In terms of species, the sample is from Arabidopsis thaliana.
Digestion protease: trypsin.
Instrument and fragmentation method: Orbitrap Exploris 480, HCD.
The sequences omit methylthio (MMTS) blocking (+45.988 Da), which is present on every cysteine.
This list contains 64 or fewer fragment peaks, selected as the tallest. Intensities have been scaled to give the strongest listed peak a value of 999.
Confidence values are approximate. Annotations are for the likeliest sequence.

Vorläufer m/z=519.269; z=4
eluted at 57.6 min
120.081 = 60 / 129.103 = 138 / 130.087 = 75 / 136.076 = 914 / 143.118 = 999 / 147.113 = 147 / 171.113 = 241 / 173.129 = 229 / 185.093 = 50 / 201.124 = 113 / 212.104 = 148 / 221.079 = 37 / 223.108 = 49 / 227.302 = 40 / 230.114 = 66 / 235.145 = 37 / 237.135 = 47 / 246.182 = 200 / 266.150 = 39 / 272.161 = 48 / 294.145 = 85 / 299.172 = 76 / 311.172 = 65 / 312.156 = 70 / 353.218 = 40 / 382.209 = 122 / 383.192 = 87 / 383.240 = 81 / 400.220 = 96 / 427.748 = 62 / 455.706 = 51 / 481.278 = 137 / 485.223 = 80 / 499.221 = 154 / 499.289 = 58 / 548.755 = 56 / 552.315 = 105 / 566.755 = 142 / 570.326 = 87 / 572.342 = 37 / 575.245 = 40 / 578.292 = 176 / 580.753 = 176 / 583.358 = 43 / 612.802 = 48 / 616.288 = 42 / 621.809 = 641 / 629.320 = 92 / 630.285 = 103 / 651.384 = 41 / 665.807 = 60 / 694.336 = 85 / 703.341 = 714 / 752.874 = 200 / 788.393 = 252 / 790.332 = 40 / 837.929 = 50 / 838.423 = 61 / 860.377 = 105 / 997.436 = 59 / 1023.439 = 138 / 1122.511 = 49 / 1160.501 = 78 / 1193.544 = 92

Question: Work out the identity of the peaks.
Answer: 147.11 = y1; 246.18 = y2; 383.24 = y3; 583.36 = y5; 427.75 = y7 2+; 578.29 = y10 2+; 621.81 = y11 2+; 703.34 = y12 2+; 752.87 = y13 2+; 788.39 = y14 2+; 837.93 = y15 2+; 171.11 = b2; 299.17 = b3; 400.22 = b4; 499.29 = b5; 570.33 = b6; 129.10 = y1-H2O; 130.09 = y1-NH3; 612.80 = y11-H2O 2+; 694.34 = y12-H2O 2+; 382.21 = b4-H2O; 383.19 = b4-NH3; 481.28 = b5-H2O; 552.32 = b6-H2O; 651.38 = b7-H2O; 143.12 = a2; 173.13 = int TV-CO; 201.12 = int TV; 212.10 = int QT-H2O; 230.11 = int QT; 237.14 = int HV; 272.16 = int TVA; 136.08 = imm. Y; 838.42 = y15 2+ isotope

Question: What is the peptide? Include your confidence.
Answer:
1) GIQTVAVYSDADRDSLHVK [confident, 99%]

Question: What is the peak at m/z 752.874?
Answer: At m/z 752.874: y13 2+, corresponding to the last 13 residues (VYSDADRDSLHVK), charge 2+.

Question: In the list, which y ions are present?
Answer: y1, y2, y3, y5, y7, y10, y11, y12, y13, y14 and y15.

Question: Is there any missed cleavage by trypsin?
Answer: Yes; the enzyme missed 1, after R13.